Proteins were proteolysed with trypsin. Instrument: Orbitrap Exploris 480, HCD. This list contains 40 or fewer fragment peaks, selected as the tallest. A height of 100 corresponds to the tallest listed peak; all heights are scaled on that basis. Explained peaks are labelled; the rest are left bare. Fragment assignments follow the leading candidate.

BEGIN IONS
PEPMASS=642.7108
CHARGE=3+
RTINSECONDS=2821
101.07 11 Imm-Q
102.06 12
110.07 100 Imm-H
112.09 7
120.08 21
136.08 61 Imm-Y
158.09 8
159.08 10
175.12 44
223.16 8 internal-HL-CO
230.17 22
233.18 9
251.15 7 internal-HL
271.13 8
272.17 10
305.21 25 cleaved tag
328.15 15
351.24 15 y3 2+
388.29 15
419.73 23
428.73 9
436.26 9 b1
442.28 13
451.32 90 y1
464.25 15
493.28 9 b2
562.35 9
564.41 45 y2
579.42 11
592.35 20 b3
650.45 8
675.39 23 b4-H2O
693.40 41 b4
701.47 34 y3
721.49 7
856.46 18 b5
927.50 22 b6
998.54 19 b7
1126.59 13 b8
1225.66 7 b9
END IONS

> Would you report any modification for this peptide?
Yes. To be listed: a TMTpro tag on the N-terminus and a TMTpro tag on K12.

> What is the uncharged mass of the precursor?
The expression (m/z − 1.00728) × 3 evaluates to 1925.111 Da.

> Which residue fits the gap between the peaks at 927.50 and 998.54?
gap=71.04; residue=alanine (A); residue mass=71.04

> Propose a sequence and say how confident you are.
1. (+304.21)-MGVTYAAQVHLK(+304.21) [confident]

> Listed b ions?
b1, b2, b3, b4, b5, b6, b7, b8 and b9.

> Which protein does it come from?
Sarcosine dehydrogenase, mitochondrial (Sardh, Q99LB7), residues 894 to 905.

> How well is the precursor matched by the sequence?
Since the calculated m/z is 642.7091, the error works out to +2.7 ppm.